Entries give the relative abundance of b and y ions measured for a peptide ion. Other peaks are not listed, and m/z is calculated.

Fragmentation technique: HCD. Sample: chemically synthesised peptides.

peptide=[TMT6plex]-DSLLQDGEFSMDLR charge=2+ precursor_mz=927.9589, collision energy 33
175.119 200 y1
288.203 999 y2
345.197 210 b1
403.230 10 y3
432.229 170 b2
545.313 210 b3
621.302 40 y5
658.397 210 b4
768.371 90 y6
786.456 130 b5
901.483 350 b6
954.435 390 y8
958.504 40 b7
1069.462 90 y9
1087.547 140 b8
1197.521 60 y10
1234.615 40 b9
1310.604 100 y11
1321.647 40 b10
1423.689 20 y12
1510.721 90 y13
1567.715 170 b12

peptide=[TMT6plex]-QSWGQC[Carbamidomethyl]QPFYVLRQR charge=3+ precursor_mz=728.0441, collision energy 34
120.081 90 immonium F
175.119 889 y1
230.143 60 y3++
286.685 50 y4++
303.178 290 y2
336.219 80 y5++
358.229 669 b1
417.751 160 y6++
445.261 579 b2
459.279 60 y3
539.811 599 y8++
572.363 100 y4
603.841 100 y9++
631.340 819 b3
671.431 130 y5
683.856 140 y10++
688.362 629 b4
747.885 60 y11++
776.396 180 y12++
816.420 999 b5
834.494 110 y6
869.436 110 y13++
912.952 390 y14++
940.477 90 b13++
976.451 290 b6
1004.507 290 b14++
1078.616 310 y8
1104.509 320 b7

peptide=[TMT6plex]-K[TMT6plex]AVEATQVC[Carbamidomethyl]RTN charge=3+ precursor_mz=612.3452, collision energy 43
133.061 220 y1
234.108 120 y2
294.218 509 b1++
329.736 779 b2++
379.270 490 b3++
443.792 999 b4++
479.310 490 b5++
529.834 440 b6++
550.240 210 y4
587.428 160 b1
593.863 739 b7++
643.398 120 b8++
649.309 150 y5
658.465 90 b2
777.367 150 y6
878.415 140 y7
949.452 160 y8
957.613 90 b5
1078.495 110 y9
1248.600 140 y11

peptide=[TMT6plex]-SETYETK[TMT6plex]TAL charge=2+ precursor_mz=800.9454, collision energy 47
317.202 579 b1
446.245 999 b2
547.292 809 b3
661.445 120 y4
710.356 470 b4
762.492 140 y5
839.398 559 b5
940.446 200 b6

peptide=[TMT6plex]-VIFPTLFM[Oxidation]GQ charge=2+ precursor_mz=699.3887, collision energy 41
147.076 170 y1
204.098 190 y2
329.239 699 b1
351.133 90 y3
442.323 879 b2
498.202 10 y4
589.391 999 b3
686.444 40 b4
787.492 420 b5
900.576 190 b6
1047.644 30 b7

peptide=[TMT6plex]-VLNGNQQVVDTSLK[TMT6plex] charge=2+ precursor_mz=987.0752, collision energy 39
329.239 999 b1
376.276 729 y1
442.323 440 b2
489.360 230 y2
556.366 290 b3
576.392 230 y3
613.387 130 b4
677.440 589 y4
727.430 180 b5
792.466 250 y5
855.489 170 b6
891.535 210 y6
983.547 240 b7
990.603 110 y7
1082.616 140 b8
1118.662 50 y8
1181.684 80 b9
1246.720 30 y9
1296.711 140 b10
1360.763 20 y10
1397.759 20 b11
1417.785 40 y11
1484.791 20 b12
1531.828 30 y12
1644.912 20 y13

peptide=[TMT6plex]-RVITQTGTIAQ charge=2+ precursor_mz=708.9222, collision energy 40
147.076 874 y1
218.114 697 y2
386.271 156 b1
414.269 208 b5++
464.793 270 b6++
485.340 73 b2
493.303 937 b7++
543.827 999 b8++
598.424 94 b3
600.369 146 b9++
635.888 83 b10++
699.471 83 b4
827.530 135 b5
928.578 31 b6
985.599 281 b7
1086.647 395 b8
1199.731 62 b9
1270.768 42 b10

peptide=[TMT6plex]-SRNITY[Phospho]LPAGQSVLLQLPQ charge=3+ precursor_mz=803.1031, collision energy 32
147.076 120 y1
244.129 999 y2
357.213 90 y3
485.272 10 y4
522.758 30 b6++
579.299 70 b7++
663.344 90 b9++
691.855 50 b10++
755.884 130 b11++
799.401 120 b12++
801.478 10 b5
848.935 190 b13++
905.477 390 b14++
962.019 150 b15++
1026.048 230 b16++
1044.508 20 b6
1082.590 50 b17++
1157.592 60 b7

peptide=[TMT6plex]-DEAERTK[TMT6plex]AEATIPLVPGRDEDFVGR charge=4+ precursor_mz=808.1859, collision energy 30
175.119 444 y1
232.140 55 y2
345.197 222 b1
415.714 55 b5++
474.240 111 b2
478.277 999 y4
554.302 111 b11+++
574.278 333 y10++
591.996 333 b12+++
593.304 111 y5
624.347 278 b13+++
662.042 555 b14+++
695.065 278 b15+++
728.881 166 y13++
744.907 222 b9++
780.425 111 b10++
785.423 55 y14++
798.457 166 b18+++
800.774 55 y20+++
830.949 389 b11++
836.799 222 b19+++
852.808 166 y21+++
871.465 222 y16++
879.813 111 b20+++
887.491 500 b12++
918.155 999 b21+++
919.501 111 y23+++
936.017 111 b13++
962.515 166 y24+++
967.178 55 b22+++
992.559 222 b14++
1000.201 55 b23+++
1019.208 278 b24+++
1042.094 111 b15++